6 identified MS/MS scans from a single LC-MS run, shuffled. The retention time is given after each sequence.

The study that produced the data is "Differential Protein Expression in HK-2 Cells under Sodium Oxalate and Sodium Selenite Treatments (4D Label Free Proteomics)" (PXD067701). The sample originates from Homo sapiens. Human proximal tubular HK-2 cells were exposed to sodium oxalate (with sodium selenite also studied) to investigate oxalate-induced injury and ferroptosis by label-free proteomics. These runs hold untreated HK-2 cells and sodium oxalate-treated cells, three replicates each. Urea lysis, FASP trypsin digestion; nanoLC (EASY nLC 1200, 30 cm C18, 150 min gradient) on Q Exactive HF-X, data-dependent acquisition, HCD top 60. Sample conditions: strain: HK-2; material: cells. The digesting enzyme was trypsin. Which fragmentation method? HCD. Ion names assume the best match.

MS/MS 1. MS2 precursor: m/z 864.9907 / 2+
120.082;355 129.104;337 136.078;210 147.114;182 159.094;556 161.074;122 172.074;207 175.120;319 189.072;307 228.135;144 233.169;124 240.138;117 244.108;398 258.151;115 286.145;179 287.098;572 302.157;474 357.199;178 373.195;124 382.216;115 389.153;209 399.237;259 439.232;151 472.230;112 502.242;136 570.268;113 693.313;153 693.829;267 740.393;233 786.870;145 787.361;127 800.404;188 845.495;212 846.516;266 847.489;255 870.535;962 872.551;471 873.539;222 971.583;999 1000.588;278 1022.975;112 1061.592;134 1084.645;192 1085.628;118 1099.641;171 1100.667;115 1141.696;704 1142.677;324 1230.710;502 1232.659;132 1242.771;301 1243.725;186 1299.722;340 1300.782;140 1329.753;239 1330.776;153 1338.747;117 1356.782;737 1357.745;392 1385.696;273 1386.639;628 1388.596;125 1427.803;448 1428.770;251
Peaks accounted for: a(2) at 161.074; y(1) at 175.120; b(2) at 189.072; b(3) at 302.157; b(4) at 373.195; b(7)-H2O at 570.268; b(9)-H2O at 740.393; y(7) at 870.535; y(8) at 971.583; y(10) at 1141.696; y(13) at 1356.782; y(14) at 1427.803
Best candidate: GMIAGGTGITPMLQLIR (confidence 0.99)
Eluted at 133.5 min

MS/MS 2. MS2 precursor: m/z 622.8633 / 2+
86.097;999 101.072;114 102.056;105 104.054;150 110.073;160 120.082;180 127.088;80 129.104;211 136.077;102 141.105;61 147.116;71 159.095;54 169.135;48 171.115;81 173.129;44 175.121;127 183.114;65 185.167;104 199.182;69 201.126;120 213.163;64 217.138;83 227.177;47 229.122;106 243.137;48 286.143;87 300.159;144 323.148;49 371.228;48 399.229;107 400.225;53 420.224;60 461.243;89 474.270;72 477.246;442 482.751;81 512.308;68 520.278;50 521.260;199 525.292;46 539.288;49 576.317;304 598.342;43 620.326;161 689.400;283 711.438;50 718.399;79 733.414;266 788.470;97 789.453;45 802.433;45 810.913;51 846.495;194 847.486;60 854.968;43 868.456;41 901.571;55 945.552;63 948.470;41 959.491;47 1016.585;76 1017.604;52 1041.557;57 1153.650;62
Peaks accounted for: immonium L/I at 86.097; immonium E at 102.056; immonium M at 104.054; b(2) at 171.115; y(1) at 175.121; GEV internal at 286.143; b(3) at 300.159; b(4) at 399.229; b(5) at 512.308; y(5) at 521.260; y(6) at 620.326; y(7) at 733.414; y(8) at 846.495
Best candidate: IGEVILVGGMTR (confidence 0.99)
Eluted at 65.7 min

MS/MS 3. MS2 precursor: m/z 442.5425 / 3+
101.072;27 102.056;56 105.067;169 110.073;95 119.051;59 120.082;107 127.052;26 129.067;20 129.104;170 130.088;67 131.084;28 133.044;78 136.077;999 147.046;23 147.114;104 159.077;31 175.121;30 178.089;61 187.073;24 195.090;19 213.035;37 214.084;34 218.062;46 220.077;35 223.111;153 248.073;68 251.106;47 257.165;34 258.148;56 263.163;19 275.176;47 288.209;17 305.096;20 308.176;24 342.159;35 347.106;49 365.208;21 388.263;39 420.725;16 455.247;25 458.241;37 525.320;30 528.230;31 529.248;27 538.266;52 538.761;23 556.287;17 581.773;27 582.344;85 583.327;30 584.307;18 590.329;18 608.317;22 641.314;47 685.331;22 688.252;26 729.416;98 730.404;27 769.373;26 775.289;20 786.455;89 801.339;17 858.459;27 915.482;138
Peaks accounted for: immonium Q at 101.072; immonium E at 102.056; immonium H at 110.073; immonium F at 120.082; y(1)-H2O at 129.104; y(1)-NH3 at 130.088; immonium C(cam) at 133.044; immonium Y at 136.077; y(1) at 147.114; GE-CO internal at 159.077; GE internal at 187.073; GH internal at 195.090; C[Carbamidomethyl]G internal at 218.062; SC[Carbamidomethyl]-CO internal at 220.077; a(2) at 223.111; SC[Carbamidomethyl] internal at 248.073; b(2) at 251.106; y(2)-H2O at 257.165; y(2)-NH3 at 258.148; y(4)++ at 263.163; y(2) at 275.176; SC[Carbamidomethyl]G internal at 305.096; GHI internal at 308.176; FGH internal at 342.159; C[Carbamidomethyl]GE internal at 347.106; y(6)++ at 365.208; y(3) at 388.263; y(7)-H2O++ at 420.725; FGHI internal at 455.247; y(8)++ at 458.241; y(4) at 525.320; y(9)-H2O++ at 529.248; y(9)++ at 538.266; y(10)++ at 581.773; y(5) at 582.344; y(6) at 729.416; y(7) at 858.459; y(8) at 915.482
Best candidate: YSC[Carbamidomethyl]GEFGHIQK (confidence 0.99)
Eluted at 18.3 min

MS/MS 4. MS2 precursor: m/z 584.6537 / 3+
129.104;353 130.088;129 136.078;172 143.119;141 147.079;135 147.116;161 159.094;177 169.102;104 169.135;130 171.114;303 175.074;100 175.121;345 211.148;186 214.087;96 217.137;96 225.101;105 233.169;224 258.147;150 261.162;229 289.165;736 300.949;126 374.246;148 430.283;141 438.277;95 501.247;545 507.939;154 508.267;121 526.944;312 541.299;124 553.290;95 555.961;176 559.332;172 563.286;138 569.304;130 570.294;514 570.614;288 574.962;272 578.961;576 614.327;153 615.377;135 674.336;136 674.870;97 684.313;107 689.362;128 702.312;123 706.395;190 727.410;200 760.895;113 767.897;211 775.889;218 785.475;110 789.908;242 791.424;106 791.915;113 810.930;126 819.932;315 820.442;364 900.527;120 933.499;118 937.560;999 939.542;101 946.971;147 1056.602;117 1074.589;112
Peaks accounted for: a(2) at 143.119; immonium W at 159.094; b(2) at 171.114; y(1) at 175.121; b(3) at 258.147; y(2) at 289.165; y(4) at 501.247; prec-NH3+++ at 578.961; y(5) at 614.327; b(12)++ at 674.870; y(6) at 727.410; y(13)++ at 791.424; y(14)-H2O++ at 810.930; y(14)++ at 819.932; y(8) at 937.560; y(9)-H2O at 1056.602; y(9) at 1074.589
Best candidate: IGSFWSHPLLIPDNR (confidence 0.99)
Eluted at 87.6 min

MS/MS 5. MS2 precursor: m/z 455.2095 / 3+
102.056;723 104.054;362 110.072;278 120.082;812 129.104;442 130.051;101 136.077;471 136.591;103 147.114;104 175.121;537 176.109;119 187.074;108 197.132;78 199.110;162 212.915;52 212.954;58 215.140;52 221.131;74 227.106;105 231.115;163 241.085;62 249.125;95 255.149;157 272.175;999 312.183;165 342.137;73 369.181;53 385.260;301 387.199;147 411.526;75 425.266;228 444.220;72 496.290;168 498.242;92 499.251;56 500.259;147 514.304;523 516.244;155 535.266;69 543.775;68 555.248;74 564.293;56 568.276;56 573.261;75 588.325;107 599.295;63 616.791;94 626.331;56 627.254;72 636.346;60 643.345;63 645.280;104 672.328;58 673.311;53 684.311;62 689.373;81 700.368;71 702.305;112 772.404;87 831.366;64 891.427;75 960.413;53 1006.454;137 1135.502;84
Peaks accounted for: immonium E at 102.056; immonium M at 104.054; immonium H at 110.072; immonium Y at 136.077; y(1) at 175.121; y(2) at 312.183; y(10)+++ at 411.526; y(3) at 425.266; y(4) at 588.325; y(10)++ at 616.791; y(5) at 689.373; y(7) at 891.427; y(8) at 1006.454; y(9) at 1135.502
Best candidate: MPEDSDTYLHR (confidence 0.99)
Eluted at 18.8 min

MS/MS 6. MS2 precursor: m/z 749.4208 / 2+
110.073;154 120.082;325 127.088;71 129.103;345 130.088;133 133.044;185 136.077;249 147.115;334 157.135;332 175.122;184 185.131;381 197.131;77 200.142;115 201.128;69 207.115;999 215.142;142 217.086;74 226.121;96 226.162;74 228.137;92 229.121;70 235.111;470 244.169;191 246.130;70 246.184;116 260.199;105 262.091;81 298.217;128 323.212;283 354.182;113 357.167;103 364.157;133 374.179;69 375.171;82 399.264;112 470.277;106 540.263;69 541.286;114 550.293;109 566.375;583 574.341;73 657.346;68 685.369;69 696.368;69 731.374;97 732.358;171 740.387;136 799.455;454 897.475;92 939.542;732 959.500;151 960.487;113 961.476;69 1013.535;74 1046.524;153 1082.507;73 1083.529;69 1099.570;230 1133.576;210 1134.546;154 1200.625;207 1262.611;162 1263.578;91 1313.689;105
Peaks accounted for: immonium F at 120.082; y(1)-H2O at 129.103; y(1)-NH3 at 130.088; immonium C(cam) at 133.044; y(1) at 147.115; a(2) at 157.135; b(2) at 185.131; y(2) at 244.169; b(3) at 298.217; PPK internal at 323.212; PFE internal at 374.179; b(4) at 399.264; y(8)++ at 470.277; b(5)-H2O at 541.286; y(9)++ at 550.293; y(5) at 566.375; y(8) at 939.542; y(9) at 1099.570; y(10) at 1200.625
Best candidate: AILTC[Carbamidomethyl]PFEPPKPK (confidence 0.99)
Eluted at 40.5 min